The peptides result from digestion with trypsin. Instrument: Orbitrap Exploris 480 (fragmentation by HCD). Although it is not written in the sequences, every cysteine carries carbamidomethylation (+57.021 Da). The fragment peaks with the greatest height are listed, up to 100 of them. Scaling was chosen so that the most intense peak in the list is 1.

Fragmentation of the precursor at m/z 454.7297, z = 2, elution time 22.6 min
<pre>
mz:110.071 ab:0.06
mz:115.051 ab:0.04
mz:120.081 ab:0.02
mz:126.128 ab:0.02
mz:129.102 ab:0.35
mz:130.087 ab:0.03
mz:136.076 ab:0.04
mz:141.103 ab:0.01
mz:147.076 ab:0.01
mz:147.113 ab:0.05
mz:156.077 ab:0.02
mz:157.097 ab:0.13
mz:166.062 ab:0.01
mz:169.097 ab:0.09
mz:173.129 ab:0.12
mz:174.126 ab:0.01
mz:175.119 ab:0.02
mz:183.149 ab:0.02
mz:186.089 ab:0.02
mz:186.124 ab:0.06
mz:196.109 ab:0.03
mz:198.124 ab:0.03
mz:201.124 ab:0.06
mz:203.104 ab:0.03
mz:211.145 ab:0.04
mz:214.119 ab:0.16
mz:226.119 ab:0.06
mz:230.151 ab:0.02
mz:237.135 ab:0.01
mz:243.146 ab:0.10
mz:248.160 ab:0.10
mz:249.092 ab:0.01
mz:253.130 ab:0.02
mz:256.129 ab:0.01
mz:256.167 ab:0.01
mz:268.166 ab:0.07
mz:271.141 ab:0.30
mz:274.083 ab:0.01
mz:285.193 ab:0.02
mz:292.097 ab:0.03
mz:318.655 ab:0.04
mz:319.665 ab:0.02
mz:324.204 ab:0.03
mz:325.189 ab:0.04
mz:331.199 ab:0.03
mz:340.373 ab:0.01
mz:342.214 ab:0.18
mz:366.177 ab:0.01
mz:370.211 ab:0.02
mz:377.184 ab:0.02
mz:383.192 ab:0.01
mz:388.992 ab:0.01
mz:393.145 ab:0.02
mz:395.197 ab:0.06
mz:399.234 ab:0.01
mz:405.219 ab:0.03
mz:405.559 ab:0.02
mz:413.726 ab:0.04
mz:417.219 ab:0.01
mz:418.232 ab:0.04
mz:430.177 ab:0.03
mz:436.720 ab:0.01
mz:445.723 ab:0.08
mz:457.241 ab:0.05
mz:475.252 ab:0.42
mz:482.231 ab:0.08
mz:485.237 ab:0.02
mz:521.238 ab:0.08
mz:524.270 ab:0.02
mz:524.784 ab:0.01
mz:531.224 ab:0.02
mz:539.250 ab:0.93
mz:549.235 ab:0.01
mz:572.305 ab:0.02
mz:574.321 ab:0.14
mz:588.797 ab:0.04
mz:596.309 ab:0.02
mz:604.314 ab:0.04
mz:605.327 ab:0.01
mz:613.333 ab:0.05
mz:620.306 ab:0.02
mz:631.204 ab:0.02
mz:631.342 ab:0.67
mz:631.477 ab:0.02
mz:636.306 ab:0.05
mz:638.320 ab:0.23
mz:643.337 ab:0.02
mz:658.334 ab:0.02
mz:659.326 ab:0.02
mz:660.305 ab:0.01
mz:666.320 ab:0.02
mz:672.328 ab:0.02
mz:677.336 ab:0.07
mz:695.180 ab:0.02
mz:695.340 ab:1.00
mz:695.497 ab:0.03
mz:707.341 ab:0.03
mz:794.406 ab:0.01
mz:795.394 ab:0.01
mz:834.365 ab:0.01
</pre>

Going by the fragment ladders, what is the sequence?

The precursor ion (m/z 454.7297, charge 2+) has a neutral mass of 907.445 Da.

y ladder, starting at 19.018 for water plus a proton, read from the C-terminus:
y1 147.113: +128.095 = K
y2 248.160: +101.047 = T
y3 395.197: +147.037 = M(+15.99)
y4 482.231: +87.034 = S
y5 539.250: +57.019 = G
y6 638.320: +99.070 = V
y7 695.340: +57.020 = G
y8 794.406: +99.066 = V
Step from the last y ion to MH+: 114.05 = tentatively N, or G + G

b ions, from the N-terminus, starting at a proton (1.007):
b? 115.051: +114.044 = tentatively N, or G + G
b? 214.119: +99.068 = V
b? 271.141: +57.022 = G
b? 370.211: +99.070 = V

Together the steps give <gap 114.044>VGVGSM(ox)TK, with each open stretch written as its mass.

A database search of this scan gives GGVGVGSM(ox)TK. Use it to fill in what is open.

GG weighs 114.043, for the gap of 114.044.
Its calculated mass is 907.443 Da, and the precursor gives 907.445.

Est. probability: 99%
Interpreted peaks:
  115.05 b2
  129.10 y1-H2O
  130.09 y1-NH3
  147.11 y1
  157.10 internal GV
  186.12 a3
  196.11 b3-H2O
  214.12 b3
  230.15 y2-H2O
  243.15 a4
  248.16 y2
  249.09 internal M(ox)T
  253.13 b4-H2O
  256.17 internal VGV
  271.14 b4
  292.10 internal GSM(ox)
  319.67 y6^2
  331.20 y3-CH4SO
  342.21 a5
  370.21 b5
  377.18 y3-H2O
  393.15 internal GSM(ox)T
  395.20 y3
  417.22 y9-H2O^2
  418.23 y4-CH4SO
  445.72 parent-H2O^2
  475.25 y5-CH4SO
  482.23 y4
  521.24 y5-H2O
  539.25 y5
  574.32 y6-CH4SO
  620.31 y6-H2O
  631.34 y7-CH4SO
  638.32 y6
  677.34 y7-H2O
  695.34 y7
  794.41 y8